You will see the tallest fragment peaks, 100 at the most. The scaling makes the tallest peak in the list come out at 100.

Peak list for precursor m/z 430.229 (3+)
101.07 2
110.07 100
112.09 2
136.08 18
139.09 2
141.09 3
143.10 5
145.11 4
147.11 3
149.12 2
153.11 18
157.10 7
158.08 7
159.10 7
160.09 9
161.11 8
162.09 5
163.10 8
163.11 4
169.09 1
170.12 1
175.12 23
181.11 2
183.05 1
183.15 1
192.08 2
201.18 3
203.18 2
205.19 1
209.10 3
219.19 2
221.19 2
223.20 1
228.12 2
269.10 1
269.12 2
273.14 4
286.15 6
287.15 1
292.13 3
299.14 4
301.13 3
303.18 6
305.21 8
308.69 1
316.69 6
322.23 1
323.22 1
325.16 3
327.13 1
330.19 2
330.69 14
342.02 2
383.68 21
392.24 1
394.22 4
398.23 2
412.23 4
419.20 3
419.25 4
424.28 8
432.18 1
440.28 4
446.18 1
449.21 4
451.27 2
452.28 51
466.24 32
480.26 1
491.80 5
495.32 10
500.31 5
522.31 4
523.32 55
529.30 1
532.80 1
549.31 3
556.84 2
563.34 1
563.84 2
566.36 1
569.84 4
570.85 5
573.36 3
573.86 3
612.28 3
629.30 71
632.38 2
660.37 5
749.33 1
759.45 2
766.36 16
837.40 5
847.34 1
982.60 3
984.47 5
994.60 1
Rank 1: (itraq8)-FAHYYQR
How sure: very high
Elemental formula: C54[13C]7H85N16[15N]O14
Calculated mass: 1287.6667 Da
Share of listed intensity explained: 70%
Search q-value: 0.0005
Protein: signal-recognition-particle GTPase (PHATR_13417, B5Y444)
Position in protein: 134-140
Measured neutral mass: 1287.665 Da
Order not shown by the fragments: none
Annotated peaks: immonium H (110.07), y4 (629.30), b2 (523.32), b1 (452.28), y3 (466.24), y1 (175.12), y5^2 (383.68), immonium Y (136.08), y5 (766.36), b3^2 (330.69), a2 (495.32), tag ion (305.21), a1 (424.28), y2 (303.18), y2-17 (286.15), y6 (837.40), b3 (660.37), b4^2 (412.23), int. HY-28 (273.14), int. YY-28 (299.14), y3-17 (449.21), int. AH (209.10), y4-17 (612.28), int. HY (301.13), int. YQ (292.13), y6^2 (419.20), immonium Q (101.07), a3 (632.38), immonium R-17 (112.09), int. AH-28 (181.11), int. YY (327.13), y5-17 (749.33)

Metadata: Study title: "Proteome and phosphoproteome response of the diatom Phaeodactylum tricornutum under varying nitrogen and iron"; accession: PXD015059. The biological material was derived from Phaeodactylum tricornutum. Experimental condition: material: cells. The protease here was trypsin. Spectra were acquired on LTQ Orbitrap Velos.